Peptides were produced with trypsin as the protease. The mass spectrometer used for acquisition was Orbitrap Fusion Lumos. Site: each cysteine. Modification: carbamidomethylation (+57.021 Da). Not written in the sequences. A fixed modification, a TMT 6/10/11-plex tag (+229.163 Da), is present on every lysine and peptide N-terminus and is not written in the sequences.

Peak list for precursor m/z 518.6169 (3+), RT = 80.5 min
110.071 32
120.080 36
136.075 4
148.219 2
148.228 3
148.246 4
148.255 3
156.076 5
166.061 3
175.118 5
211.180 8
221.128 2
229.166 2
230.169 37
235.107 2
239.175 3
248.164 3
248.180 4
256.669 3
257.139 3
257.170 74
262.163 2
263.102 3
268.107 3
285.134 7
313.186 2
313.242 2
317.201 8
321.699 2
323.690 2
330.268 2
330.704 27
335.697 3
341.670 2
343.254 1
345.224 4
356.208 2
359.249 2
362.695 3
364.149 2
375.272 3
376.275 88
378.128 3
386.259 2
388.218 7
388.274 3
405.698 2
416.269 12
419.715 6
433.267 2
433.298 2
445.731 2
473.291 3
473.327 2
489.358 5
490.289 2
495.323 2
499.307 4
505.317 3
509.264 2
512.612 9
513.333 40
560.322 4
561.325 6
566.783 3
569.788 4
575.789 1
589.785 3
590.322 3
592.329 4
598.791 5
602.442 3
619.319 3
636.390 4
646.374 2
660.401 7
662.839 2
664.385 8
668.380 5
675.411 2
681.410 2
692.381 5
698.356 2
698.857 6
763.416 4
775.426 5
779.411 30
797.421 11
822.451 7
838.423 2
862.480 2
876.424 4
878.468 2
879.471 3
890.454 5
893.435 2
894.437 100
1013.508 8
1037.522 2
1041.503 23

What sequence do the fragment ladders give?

In neutral form, the 3+ precursor at m/z 518.6169 has a mass of 1552.829 Da.

y ions: C-terminus first, starting mass water plus a proton (19.018):
y1 376.275: +357.257 = K(+229.16)
y2 513.333: +137.058 = H
y3 660.401: +147.068 = F
y4 775.426: +115.025 = D
y5 890.454: +115.028 = D
y6 1037.522: +147.068 = F
MH+ - last y ion: 516.31 = tentatively M + R, after taking off the terminal +229.16, order unknown

Beginning at a proton (1.007), read the b ions from the N-terminus:
b1 317.201: +316.194 = S with the terminal +229.16
b2 416.269: +99.068 = V
b4 664.385: +248.116 = tentatively F + T, order unknown
b5 779.411: +115.026 = D
b6 894.437: +115.026 = D
b7 1041.503: +147.066 = F
Step from the last b ion to MH+ less water: 494.32 = tentatively H + K(+229.16), order unknown

b 416.269 plus y 1037.522 differs from the neutral mass plus two protons by 101.05 = T

Assigned peptide SVTFDDFHK, theoretical mass 1552.829 Da.

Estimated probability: 99%
Peaks accounted for: {"y1": 376.28, "y2": 513.33, "y2^2+": 257.17, "y3": 660.40, "y3^2+": 330.70, "y4": 775.43, "y4^2+": 388.22, "y5": 890.45, "y5^2+": 445.73, "y6": 1037.52, "y7^2+": 569.79, "y8^2+": 619.32, "b1": 317.20, "b2": 416.27, "b4": 664.39, "b5": 779.41, "b6": 894.44, "b7": 1041.50, "b8^2+": 589.79, "y1-NH3": 359.25, "y2-H2O": 495.32, "b3-H2O": 499.31, "b4-H2O": 646.37, "b6-H2O": 876.42, "a2": 388.27, "a4": 636.39, "a7": 1013.51, "p-H2O^3+": 512.61, "int. FD-CO": 235.11, "int. FH-CO": 257.14, "int. FD": 263.10, "int. FH": 285.13, "int. TFD": 364.15, "int. FDD": 378.13, "imm. H": 110.07, "imm. F": 120.08, "whole tag": 230.17}